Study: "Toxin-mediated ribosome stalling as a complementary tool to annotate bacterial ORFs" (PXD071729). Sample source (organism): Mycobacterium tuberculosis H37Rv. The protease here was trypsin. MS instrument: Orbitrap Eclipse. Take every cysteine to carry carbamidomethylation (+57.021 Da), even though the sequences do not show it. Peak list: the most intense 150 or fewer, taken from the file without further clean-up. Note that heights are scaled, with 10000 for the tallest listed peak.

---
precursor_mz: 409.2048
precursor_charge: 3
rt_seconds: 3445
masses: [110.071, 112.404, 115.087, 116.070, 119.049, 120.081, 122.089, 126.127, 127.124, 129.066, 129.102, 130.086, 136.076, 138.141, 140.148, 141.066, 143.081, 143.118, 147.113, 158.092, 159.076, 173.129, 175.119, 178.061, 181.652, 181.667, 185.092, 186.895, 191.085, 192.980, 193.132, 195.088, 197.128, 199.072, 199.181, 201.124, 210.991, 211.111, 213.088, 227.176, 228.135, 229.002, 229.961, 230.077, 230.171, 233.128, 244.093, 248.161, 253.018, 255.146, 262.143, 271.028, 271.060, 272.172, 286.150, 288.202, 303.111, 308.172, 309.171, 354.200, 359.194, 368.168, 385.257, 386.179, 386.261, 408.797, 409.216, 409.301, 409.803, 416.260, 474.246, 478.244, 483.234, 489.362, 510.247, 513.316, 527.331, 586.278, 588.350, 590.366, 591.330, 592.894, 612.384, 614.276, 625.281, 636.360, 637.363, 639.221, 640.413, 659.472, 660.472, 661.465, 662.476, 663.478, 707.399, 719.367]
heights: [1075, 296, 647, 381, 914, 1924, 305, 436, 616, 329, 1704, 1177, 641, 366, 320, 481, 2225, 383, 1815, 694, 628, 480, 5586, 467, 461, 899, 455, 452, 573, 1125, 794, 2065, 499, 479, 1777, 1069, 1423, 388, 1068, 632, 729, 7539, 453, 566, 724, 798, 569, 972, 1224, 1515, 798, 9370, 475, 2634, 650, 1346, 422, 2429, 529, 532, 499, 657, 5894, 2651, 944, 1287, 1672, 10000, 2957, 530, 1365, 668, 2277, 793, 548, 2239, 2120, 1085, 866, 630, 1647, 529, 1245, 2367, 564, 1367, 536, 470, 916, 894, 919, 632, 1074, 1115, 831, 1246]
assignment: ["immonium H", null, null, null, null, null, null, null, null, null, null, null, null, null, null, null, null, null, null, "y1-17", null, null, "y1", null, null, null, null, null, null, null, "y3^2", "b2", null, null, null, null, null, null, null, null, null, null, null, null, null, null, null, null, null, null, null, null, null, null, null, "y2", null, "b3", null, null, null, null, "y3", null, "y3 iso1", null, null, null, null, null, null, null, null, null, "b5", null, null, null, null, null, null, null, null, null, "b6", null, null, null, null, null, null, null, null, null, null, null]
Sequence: GHLMADTDPLR [near certain, 99%]
Matched intensity: 17% | Cleavages seen: 7 of 10 | Precursor neutral mass: 1224.593 Da | Residues the ladder does not order: G1-H2, M4-A5, T7-D8
Probable second peptide in the scan: RNDPMVQIPR/3 at m/z 409.22, with 272.172 [y2], 386.179 [b3], 483.234 [b4], 513.316 [y4], 612.384 [y5], 614.276 [b5]